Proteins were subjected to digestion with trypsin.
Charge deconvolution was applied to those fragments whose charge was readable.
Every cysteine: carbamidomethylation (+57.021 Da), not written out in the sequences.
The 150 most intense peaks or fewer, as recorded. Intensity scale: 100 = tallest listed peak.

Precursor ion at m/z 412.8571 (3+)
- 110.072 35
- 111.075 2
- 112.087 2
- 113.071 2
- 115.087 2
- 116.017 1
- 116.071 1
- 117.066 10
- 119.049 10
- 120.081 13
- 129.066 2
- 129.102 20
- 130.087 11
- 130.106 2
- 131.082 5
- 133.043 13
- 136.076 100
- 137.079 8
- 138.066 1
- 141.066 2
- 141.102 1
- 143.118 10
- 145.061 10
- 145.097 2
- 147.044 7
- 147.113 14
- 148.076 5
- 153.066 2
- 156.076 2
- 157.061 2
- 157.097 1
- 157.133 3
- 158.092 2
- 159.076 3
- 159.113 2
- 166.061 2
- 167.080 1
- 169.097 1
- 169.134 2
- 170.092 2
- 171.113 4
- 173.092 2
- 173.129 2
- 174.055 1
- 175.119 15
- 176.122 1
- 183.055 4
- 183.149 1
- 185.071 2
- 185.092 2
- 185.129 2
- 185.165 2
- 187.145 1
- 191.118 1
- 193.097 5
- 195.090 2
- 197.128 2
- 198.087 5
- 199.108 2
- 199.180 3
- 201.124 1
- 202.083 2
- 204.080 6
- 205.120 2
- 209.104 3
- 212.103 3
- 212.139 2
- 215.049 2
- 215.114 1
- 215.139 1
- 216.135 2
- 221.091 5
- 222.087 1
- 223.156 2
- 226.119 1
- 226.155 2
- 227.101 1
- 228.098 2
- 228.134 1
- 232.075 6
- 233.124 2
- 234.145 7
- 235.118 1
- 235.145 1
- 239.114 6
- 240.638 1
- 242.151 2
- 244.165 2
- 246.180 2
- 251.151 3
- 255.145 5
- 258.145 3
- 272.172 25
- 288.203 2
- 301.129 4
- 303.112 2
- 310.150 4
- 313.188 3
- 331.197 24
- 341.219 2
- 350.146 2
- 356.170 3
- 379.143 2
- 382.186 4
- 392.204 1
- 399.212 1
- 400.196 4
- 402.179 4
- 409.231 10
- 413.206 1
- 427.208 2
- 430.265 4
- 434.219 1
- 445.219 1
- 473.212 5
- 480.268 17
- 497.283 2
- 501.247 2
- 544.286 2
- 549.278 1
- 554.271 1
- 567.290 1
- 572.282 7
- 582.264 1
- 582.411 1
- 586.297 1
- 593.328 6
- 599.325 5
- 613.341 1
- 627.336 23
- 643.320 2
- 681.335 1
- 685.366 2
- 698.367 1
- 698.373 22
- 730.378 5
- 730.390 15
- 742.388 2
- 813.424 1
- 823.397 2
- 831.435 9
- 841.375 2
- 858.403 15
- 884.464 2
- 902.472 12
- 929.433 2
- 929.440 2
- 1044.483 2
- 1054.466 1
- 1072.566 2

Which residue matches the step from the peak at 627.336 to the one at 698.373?
The separation is 71.037, consistent with alanine (A) at residue mass 71.037.

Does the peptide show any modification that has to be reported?
Modifications to report: none.

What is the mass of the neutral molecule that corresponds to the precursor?
1235.549 Da, the result of (m/z minus 1.00728) times 3.

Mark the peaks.
175.119 y1+ +R, 272.172 y2+ +P, 409.231 y3+ +H, 205.120 y3++, 480.268 y4+ +A, 240.638 y4++, 627.336 y5+ +F, 698.373 y6+ +A, 858.403 y7+ +C, 929.433 y8+ +A, 221.091 b2+ +YG, 158.092 y1-NH3+, 255.145 y2-NH3+, 392.204 y3-NH3+, 841.375 y7-NH3+, 193.097 a2+, 117.066 GS-CO internal, 131.082 SA-CO internal, 141.066 SA-H2O internal, 145.061 GS internal, 159.076 SA internal, 204.080 AC-CO internal, 209.104 AH internal, 232.075 AC internal, 235.118 HP internal, 303.112 ACA internal, 356.170 FAH internal, 379.143 CAF internal, 427.208 AFAH internal, 110.072 imm H, 112.087 imm R-NH3, 120.081 imm F, 133.043 imm C(cam), 136.076 imm Y, 111.075 imm H iso1, 137.079 imm Y iso1, 176.122 y1+ iso1

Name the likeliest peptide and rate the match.
YGSACAFAHPR (99%)